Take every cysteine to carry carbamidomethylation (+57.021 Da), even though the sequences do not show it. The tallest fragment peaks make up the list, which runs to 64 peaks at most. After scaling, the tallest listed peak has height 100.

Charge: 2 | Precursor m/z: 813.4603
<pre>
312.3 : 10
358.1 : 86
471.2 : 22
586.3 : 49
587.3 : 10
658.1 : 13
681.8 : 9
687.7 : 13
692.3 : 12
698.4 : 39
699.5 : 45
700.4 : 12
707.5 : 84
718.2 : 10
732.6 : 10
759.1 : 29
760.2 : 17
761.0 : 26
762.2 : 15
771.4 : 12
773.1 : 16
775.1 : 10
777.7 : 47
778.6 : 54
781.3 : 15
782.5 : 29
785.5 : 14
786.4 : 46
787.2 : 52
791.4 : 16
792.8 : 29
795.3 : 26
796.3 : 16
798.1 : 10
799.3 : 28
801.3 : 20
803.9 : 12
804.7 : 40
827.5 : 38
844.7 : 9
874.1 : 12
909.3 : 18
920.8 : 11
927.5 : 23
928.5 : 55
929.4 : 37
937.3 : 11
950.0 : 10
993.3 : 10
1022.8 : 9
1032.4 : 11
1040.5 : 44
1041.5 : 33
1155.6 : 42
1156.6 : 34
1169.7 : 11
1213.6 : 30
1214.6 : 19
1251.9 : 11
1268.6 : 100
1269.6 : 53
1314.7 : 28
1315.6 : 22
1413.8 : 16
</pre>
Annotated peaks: 358.1 y4; 471.2 y5; 586.3 y6; 699.5 y7; 827.5 y8; 928.5 y9; 1156.6 y11; 1213.6 y12; 1314.7 y13; 658.1 y13^2+; 1413.8 y14; 707.5 y14^2+; 312.3 b3; 698.4 b7; 799.3 b8; 927.5 b9; 1040.5 b10; 1155.6 b11; 1268.6 b12; 781.3 b8-H2O; 771.4 a8; 804.7 prec-H2O^2+; 587.3 y6 iso1; 700.4 y7 iso1; 929.4 y9 iso1; 1214.6 y12 iso1; 1269.6 b12 iso1; 1315.6 y13 iso1
Plausible peptides: {"IVVTGDITQIDLPGGK": "99%"}
Chemical formula: C72H124N18O24; Theoretical neutral mass: 1624.9036 Da; Mass error: +1.5 ppm; Cleavages seen: 10 of 15

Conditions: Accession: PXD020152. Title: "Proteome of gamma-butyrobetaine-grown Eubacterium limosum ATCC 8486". organism=Eubacterium limosum. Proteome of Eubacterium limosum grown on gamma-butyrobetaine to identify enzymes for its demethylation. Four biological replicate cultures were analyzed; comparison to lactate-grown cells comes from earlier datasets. Digested with trypsin. Source instrument: Orbitrap Fusion. Expect fragment mass errors of up to 0.5 m/z.